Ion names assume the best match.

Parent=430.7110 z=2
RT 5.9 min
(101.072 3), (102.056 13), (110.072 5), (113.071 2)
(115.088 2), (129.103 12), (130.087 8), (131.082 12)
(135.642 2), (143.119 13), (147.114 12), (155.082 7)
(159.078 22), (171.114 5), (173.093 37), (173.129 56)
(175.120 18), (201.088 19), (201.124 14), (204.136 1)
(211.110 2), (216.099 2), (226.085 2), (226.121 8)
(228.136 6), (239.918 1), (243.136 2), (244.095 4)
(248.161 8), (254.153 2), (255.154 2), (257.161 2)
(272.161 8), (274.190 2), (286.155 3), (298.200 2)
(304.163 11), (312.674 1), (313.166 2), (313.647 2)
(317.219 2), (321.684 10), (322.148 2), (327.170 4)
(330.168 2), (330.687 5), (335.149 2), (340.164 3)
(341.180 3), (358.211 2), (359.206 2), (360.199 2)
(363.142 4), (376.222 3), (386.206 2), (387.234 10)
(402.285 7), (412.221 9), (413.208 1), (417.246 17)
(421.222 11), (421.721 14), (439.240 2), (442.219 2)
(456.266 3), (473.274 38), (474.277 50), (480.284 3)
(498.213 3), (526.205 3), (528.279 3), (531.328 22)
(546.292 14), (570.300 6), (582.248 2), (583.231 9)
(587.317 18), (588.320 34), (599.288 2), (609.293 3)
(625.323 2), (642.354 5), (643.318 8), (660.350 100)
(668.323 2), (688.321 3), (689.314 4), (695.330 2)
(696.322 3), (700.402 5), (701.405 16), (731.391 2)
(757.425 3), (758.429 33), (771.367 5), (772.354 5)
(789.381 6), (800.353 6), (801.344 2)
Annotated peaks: y1 175.120 | y2 304.163 | y3 417.246 | y4 546.292 | y6 789.381 | b2 201.088 | y2-H2O 286.155 | y4-H2O 528.279 | y6-H2O 771.367 | y6-NH3 772.354 | a2 173.093 | imm E 102.056
Possible identities: {"AENEIER": "98%"}
Calculated monoisotopic mass: 859.4036 Da; Precursor error: +4.5 ppm; Explained intensity: 17%; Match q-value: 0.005; From protein: NADH oxidase (DEACI_0915, A0A8S0VW01); Protein positions: 62-68; Observed mass: 859.407 Da
Likely co-fragmented peptide: TGLNPQTK [z=2] - y1 147.114 | b2 159.078 | y2 248.161 | b3 272.161 | y3 376.222 | b4 386.206 | y4 473.274 | y5 587.317 | y6 700.402 | y7 757.425

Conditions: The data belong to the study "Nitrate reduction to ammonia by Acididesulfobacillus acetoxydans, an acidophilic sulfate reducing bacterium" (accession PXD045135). Sample species: Acididesulfobacillus acetoxydans. Sample conditions: strain: DSM 29876; material: cells; medium: anoxic basal medium with glycerol and yeast extract; time: mid-exponential phase; treatment: nitrate as electron acceptor (20 mM nitrate). The proteins underwent trypsin digestion. Run on Orbitrap Exploris 480, fragmented with HCD.